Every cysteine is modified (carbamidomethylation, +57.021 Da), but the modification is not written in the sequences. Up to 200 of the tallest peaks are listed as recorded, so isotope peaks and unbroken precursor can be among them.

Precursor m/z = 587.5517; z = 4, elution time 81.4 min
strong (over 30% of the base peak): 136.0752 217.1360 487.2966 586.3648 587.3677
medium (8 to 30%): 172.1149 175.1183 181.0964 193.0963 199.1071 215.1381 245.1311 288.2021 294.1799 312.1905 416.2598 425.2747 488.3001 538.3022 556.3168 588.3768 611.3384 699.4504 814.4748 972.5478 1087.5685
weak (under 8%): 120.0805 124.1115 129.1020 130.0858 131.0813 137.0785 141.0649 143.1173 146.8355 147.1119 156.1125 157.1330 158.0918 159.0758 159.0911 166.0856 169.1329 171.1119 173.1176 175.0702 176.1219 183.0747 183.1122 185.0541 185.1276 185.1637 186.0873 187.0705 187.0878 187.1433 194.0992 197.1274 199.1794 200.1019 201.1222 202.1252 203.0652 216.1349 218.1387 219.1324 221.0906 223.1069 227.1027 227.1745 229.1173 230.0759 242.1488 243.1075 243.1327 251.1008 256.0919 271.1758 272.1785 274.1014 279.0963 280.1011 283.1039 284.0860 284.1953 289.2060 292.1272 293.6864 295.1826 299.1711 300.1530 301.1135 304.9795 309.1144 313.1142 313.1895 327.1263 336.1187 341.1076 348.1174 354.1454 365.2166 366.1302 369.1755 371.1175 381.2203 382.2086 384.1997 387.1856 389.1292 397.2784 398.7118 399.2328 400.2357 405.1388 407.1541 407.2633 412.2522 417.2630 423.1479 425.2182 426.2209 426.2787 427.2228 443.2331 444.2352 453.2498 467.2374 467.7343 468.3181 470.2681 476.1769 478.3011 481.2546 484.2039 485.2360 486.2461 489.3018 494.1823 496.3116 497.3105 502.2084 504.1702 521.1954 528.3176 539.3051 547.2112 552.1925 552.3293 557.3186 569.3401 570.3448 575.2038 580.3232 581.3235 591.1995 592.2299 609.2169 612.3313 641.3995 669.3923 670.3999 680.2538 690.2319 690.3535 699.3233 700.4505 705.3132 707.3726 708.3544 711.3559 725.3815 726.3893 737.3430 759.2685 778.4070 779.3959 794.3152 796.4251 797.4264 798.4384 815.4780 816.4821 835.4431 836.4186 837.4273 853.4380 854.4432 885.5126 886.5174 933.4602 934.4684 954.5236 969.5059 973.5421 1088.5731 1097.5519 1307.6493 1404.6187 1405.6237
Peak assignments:
175.1183 → y1
288.2021 → y2
416.2598 → y3
487.2966 → y4
293.6864 → y5++
699.4504 → y6
814.4748 → y7
885.5126 → y8
972.5478 → y9
1087.5685 → y10
1307.6493 → y12
245.1311 → b2
443.2331 → b4
556.3168 → b5
669.3923 → b6
969.5059 → b9
158.0918 → y1-NH3
271.1758 → y2-NH3
399.2328 → y3-NH3
470.2681 → y4-NH3
569.3401 → y5-NH3
425.2182 → b4-H2O
538.3022 → b5-H2O
217.1360 → a2
528.3176 → a5
641.3995 → a6
131.0813 → internal SA-CO
141.0649 → internal SA-H2O
143.1173 → internal VA-CO
157.1330 → internal IA-CO
159.0758 → internal SA
171.1119 → internal VA
175.0702 → internal DS-CO
181.0964 → internal PT-H2O
185.0541 → internal DS-H2O
185.1276 → internal IA
186.0873 → internal NA
187.0705 → internal AD
187.1433 → internal TI-CO
193.0963 → internal GY-CO
197.1274 → internal TI-H2O
199.1071 → internal PT
199.1794 → internal II-CO
200.1019 → internal AQ
201.1222 → internal DL-CO
203.0652 → internal DS
215.1381 → internal TI
221.0906 → internal GY
227.1745 → internal II
229.1173 → internal DL
230.0759 → internal DN
242.1488 → internal QL
243.1075 → internal NAG
251.1008 → internal YD-CO
256.0919 → internal DSA-H2O
274.1014 → internal DSA
279.0963 → internal YD
284.1953 → internal LVA
292.1272 → internal AGY
294.1799 → internal LPT-H2O
299.1711 → internal VAQ
300.1530 → internal IAD
301.1135 → internal ADN
312.1905 → internal LPT
336.1187 → internal GYD
348.1174 → internal YDS-H2O
366.1302 → internal YDS
387.1856 → internal SADL
389.1292 → internal DSAD
407.1541 → internal AGYD
412.2522 → internal LVAQ
423.1479 → internal GYDS
425.2747 → internal LPTI
496.3116 → internal PTIIA
611.3384 → internal PTIIAD
136.0752 → imm Y
137.0785 → imm Y 13C
176.1219 → y1 13C
194.0992 → internal GY-CO 13C
202.1252 → internal DL-CO 13C
218.1387 → a2 13C
272.1785 → y2-NH3 13C
280.1011 → internal YD 13C
289.2060 → y2 13C
295.1826 → internal LPT-H2O 13C
400.2357 → y3-NH3 13C
417.2630 → y3 13C
426.2209 → b4-H2O 13C
426.2787 → internal LPTI 13C
444.2352 → b4 13C
488.3001 → y4 13C
489.3018 → y4 13C2
497.3105 → internal PTIIA 13C
539.3051 → b5-H2O 13C
557.3186 → b5 13C
670.3999 → b6 13C
700.4505 → y6 13C
815.4780 → y7 13C
816.4821 → y7 13C2
886.5174 → y8 13C
1088.5731 → y10 13C
Peptide call: MLPTIIADNAGYDSADLVAQLR, probability 0.99
Mods: none
Molecular formula: C102H167N27O34S
Theoretical neutral mass: 2346.1889 Da
Mass error: -4.8 ppm
Share of listed intensity explained: 66%
Bond coverage: 16 of 21
Stretches of unproven order: M1-L2, P3-T4, A7-N9, G11-Y12

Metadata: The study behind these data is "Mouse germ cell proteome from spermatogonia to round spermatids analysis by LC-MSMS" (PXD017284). The biological source of the sample is Mus musculus. Experimental condition: material: male germ cells; fraction: fraction 3. Digestion enzyme: trypsin. Run on Q Exactive HF, fragmented with HCD.